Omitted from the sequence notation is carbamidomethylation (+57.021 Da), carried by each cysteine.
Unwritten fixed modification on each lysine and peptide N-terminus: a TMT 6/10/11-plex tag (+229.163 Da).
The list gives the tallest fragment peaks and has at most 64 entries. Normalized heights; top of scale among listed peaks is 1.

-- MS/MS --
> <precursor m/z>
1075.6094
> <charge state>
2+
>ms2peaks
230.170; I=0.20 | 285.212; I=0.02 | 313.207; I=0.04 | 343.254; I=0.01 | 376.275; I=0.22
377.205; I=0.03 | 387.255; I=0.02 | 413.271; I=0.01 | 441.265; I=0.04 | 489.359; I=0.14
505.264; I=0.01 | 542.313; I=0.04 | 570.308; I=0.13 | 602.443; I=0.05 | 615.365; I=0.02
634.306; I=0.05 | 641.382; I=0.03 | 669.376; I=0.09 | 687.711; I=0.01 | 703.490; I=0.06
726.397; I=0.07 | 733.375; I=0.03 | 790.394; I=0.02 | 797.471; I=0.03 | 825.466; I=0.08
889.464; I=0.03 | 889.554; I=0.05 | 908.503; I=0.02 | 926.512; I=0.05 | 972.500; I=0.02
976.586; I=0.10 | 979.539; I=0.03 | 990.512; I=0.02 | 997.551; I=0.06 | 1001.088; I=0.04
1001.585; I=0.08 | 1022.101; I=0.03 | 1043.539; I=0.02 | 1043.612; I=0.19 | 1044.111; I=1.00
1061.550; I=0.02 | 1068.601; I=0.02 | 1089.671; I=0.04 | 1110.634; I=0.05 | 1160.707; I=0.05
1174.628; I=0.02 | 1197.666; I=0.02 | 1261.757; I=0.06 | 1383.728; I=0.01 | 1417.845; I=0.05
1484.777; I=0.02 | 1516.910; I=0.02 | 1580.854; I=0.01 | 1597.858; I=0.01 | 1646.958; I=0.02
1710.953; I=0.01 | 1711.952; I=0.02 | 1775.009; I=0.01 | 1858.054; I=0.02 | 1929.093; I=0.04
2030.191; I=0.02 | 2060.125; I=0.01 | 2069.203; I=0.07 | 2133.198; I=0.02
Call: M[Oxidation]QEVGVTAISGETIIK
Certainty: 99%
Other possibilities: none close
Modified residues: oxidation on M1; Molecular formula: C88[13C]8H166N20[15N]2O30S; Monoisotopic mass: 2149.2070 Da; Precursor mass error: -1.3 ppm; Explained intensity: 55%; From protein: Alanine dehydrogenase 1 (ald1, P63478); Residues: 105-120; Order not fixed by the main ion series: G11-E12
Assignments: 376.275 [y1 +K], 489.359 [y2 +I], 602.443 [y3 +I], 703.490 [y4 +T], 889.554 [y6 +GE], 976.586 [y7 +S], 1089.671 [y8 +I], 1160.707 [y9 +A], 1261.757 [y10 +T], 1417.845 [y12 +GV], 1516.910 [y13 +V], 377.205 [b1 +M[Oxidation]], 505.264 [b2 +Q], 634.306 [b3 +E], 733.375 [b4 +V], 790.394 [b5 +G], 889.464 [b6 +V], 990.512 [b7 +T], 1061.550 [b8 +A], 1174.628 [b9 +I], 441.265 [b2-CH4SO], 570.308 [b3-CH4SO], 669.376 [b4-CH4SO], 726.397 [b5-CH4SO], 825.466 [b6-CH4SO], 926.512 [b7-CH4SO], 972.500 [b7-H2O], 997.551 [b8-CH4SO], 1043.539 [b8-H2O], 1110.634 [b9-CH4SO], 1197.666 [b10-CH4SO], 1383.728 [b12-CH4SO], 1484.777 [b13-CH4SO], 1597.858 [b14-CH4SO], 1710.953 [b15-CH4SO], 1043.612 [p-CH4SO^2], 230.170 [cleaved tag]

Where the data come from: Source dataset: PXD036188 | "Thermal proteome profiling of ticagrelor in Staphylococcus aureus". This sample is of Staphylococcus aureus origin. Sample conditions: tmt mix: ticagrelor doses and temperatures (2D thermal proteome profiling). Protease for the digest: trypsin. Note that the instrument was Q Exactive.